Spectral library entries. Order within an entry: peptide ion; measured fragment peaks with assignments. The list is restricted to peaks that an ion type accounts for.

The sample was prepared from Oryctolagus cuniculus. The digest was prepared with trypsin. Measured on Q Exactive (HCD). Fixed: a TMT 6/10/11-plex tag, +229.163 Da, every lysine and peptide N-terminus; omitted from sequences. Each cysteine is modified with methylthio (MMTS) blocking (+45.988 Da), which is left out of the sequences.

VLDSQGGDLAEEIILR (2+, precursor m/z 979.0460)
158.092 6 y1-NH3
175.119 68 y1
201.087 5 int AE
227.176 4 int II
230.170 100 intact tag
271.176 11 y2-NH3
288.202 7 y2
301.244 51 a1
329.238 62 b1
330.129 7 int AEE
401.288 6 y3
414.327 7 a2
442.322 18 b2
443.215 6 int LAEE
514.370 17 y4
557.350 62 b3
593.317 8 y11++
643.412 12 y5
644.379 6 b4
772.443 9 b5
843.495 5 y7
886.486 6 b7
956.575 36 y8
970.539 6 prec-NH3++
1001.505 35 b8
1114.587 9 b9
1185.633 15 b10
1296.682 7 b11-H2O
1314.675 5 b11
1400.729 37 y13
1443.696 6 b12
1515.755 17 y14
1628.839 16 y15
Est. probability: 99%